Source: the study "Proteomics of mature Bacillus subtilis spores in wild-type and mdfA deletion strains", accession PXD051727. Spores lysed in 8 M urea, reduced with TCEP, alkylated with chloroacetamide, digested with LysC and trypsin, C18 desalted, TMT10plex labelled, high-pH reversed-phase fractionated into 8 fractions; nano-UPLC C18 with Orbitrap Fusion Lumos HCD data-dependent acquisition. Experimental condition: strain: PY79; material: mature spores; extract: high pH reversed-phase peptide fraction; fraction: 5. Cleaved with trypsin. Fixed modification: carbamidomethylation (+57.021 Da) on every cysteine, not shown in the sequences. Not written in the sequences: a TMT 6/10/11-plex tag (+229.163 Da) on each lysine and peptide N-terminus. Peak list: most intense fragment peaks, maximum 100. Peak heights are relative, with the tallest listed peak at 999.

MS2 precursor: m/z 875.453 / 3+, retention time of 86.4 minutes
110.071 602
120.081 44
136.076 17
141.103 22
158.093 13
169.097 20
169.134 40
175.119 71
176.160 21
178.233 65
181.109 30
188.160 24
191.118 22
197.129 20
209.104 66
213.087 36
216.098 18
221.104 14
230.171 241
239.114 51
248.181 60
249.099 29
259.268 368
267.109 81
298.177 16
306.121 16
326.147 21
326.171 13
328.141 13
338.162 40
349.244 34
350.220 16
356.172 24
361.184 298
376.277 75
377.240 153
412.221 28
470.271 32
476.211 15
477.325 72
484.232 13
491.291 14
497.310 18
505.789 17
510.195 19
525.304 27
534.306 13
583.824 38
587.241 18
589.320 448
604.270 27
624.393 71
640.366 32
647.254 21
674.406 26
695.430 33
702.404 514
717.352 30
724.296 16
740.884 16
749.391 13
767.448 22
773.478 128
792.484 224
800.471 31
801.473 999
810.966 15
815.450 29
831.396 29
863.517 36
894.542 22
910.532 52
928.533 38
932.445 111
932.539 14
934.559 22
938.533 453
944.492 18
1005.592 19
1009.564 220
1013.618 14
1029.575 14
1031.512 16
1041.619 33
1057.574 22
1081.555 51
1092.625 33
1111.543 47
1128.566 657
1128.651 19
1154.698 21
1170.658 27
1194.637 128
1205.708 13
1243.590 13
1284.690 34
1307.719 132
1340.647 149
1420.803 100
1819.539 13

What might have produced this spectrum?
FPDLVHAFQPDPVTNIQDGER (90%)

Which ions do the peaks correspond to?
801.473 b5 | 1128.566 y10 | 110.071 immonium H | 702.404 b4 | 938.533 b6 | 589.320 b3 | 361.184 y3 | 230.171 cleaved tag | 1009.564 b7 | 377.240 b1 | 1340.647 y12 | 773.478 a5 | 932.445 y8 | 175.119 y1 | 209.104 internal HA | 910.532 a6 | 1111.543 y10-NH3 | 120.081 immonium F | 169.134 internal PV-CO | 213.087 internal PD | 349.244 a1 | 1284.690 b9 | 717.352 y6 | 181.109 internal HA-CO | 831.396 y7 | 412.221 internal PVTN | 525.304 internal PVTNI | 604.270 y5 | 674.406 a4 | 356.172 internal HAF | 197.129 internal PV | 216.098 internal TN | 587.241 y5-NH3 | 1031.512 y9 | 298.177 internal PVT | 350.220 internal LVH | 476.211 y4 | 326.171 internal PDL | 484.232 internal HAFQ | 1243.590 y11 | 158.093 y1-NH3

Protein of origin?
Catalase X (katX, P94377), residues 174 to 194.

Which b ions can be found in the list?
b1, b3, b4, b5, b6, b7 and b9.

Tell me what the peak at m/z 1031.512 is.
mz=1031.512; ion=y9; description=the last 9 residues (VTNIQDGER), charge 1+

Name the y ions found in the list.
y1, y3, y4, y5, y6, y7, y8, y9, y10, y11 and y12.